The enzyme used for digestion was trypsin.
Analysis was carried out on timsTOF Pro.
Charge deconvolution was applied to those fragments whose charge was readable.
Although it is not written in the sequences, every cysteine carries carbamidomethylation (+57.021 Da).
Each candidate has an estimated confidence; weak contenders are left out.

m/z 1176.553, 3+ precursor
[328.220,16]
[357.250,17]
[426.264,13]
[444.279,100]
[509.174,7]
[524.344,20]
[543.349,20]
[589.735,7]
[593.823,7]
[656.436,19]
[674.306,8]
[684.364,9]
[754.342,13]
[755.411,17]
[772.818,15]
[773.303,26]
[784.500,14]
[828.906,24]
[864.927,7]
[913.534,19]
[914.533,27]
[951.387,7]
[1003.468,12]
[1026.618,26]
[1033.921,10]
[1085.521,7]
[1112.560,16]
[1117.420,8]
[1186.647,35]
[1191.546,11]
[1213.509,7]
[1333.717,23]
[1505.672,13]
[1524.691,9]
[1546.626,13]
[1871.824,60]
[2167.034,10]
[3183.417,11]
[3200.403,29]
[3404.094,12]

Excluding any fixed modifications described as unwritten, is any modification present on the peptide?
Yes: oxidation on M11.

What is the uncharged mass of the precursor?
3526.637 Da, the result of (m/z minus 1.00728) times 3.

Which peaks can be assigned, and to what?
328.220 [b3], 357.250 [y3], 426.264 [y4-H2O], 444.279 [y4], 524.344 [b5], 543.349 [y5], 593.823 [y10 2+], 656.436 [y6], 684.364 [b6], 755.411 [b7], 784.500 [y7], 828.906 [y13 2+], 913.534 [y8], 1026.618 [y9], 1186.647 [y10], 1333.717 [y11], 1505.672 [b13-H2O], 1871.824 [b16], 3183.417 [y26-NH3], 3200.403 [y26]

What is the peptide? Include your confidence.
* TLIPVCADNQM[Oxidation]TYYNACYFCLEQLVSPIK: 99%

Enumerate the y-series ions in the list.
y3, y4, y5, y6, y7, y8, y9, y10, y11, y13 and y26.